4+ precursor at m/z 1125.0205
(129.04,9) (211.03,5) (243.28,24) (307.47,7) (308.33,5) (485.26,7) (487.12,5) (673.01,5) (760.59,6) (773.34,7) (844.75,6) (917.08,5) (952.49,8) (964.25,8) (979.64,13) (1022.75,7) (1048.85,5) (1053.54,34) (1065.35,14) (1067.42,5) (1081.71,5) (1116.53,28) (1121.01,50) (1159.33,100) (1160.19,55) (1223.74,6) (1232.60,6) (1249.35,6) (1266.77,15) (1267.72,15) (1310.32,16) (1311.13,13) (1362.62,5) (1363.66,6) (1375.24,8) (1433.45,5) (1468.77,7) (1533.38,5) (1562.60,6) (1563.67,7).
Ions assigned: [(243.28, "y4²⁺"), (485.26, "y4"), (487.12, "y8²⁺"), (964.25, "b7"), (1065.35, "b8"), (1159.33, "y20²⁺"), (1249.35, "b10"), (1266.77, "y22²⁺"), (1310.32, "y23²⁺"), (1362.62, "b11"), (1433.45, "b12"), (1562.60, "b13"), (1563.67, "b13 isotope")]
First choice: (ac)-MDFQERDTPSLAESTQSSKPSSTQQASELWEVMEEPRGR (prob. 90%)
Modifications: acetylation on the N-terminus
Intensity explained: 40%
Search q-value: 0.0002
Protein: Oxysterol-binding protein (Osbpl7, A2A716)
Organism: Mus musculus
Precursor neutral mass: 4496.053 Da

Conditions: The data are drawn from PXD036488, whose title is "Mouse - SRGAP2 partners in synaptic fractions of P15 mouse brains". Taxon: Mus musculus. Recorded for this sample: strain: Swiss; material: brain synaptic membrane fraction; time: postnatal day 15; extract: co-immunoprecipitation, on-bead tryptic digest. Digestion protease: trypsin. Tandem mass spectra were obtained on Orbitrap Fusion by means of HCD fragmentation. Expect fragment mass errors of up to 0.5 m/z.